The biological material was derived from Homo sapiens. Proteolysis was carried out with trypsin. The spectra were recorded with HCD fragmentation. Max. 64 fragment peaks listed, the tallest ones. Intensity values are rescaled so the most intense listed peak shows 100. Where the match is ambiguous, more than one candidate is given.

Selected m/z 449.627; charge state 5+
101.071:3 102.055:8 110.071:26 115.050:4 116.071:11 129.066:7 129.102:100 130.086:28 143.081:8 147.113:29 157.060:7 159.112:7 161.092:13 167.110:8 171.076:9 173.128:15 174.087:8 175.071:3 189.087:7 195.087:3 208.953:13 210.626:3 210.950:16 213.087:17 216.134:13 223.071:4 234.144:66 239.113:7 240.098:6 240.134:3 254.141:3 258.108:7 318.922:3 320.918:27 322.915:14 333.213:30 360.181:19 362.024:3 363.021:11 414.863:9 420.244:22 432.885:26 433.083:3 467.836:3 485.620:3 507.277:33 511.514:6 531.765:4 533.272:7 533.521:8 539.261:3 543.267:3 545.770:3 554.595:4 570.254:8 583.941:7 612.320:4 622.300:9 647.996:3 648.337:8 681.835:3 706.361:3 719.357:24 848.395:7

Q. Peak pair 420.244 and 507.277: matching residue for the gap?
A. A difference of 87.033 is observed; it matches serine (S), residue mass 87.032.

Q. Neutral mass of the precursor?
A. Taking the proton mass 1.00728 off the m/z and then multiplying by 5 gives 2243.099 Da.

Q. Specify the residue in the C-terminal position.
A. K (lysine).

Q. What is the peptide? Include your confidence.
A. {"NSTSLKEKEHNKEPDSSVSK": "confident"}

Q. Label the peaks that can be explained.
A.
129.102 y1-H2O
234.144 y2
507.277 y5
333.213 y3
147.113 y1
130.086 y1-NH3
110.071 imm(H)
719.357 y7
420.244 y4
360.181 y7²⁺
213.087 int(PD)
216.134 y2-H2O
161.092 int(ST-CO)
171.076 int(ST-H2O)
622.300 y6
102.055 imm(E)
167.110 y3²⁺
174.087 a2
189.087 int(ST)
157.060 int(SS-H2O)
848.395 y8
175.071 int(SS)
210.626 y4²⁺
545.770 y10²⁺
254.141 y5²⁺
647.996 y17³⁺

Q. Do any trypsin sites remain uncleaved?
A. missed=3; after K6, K8 and K12.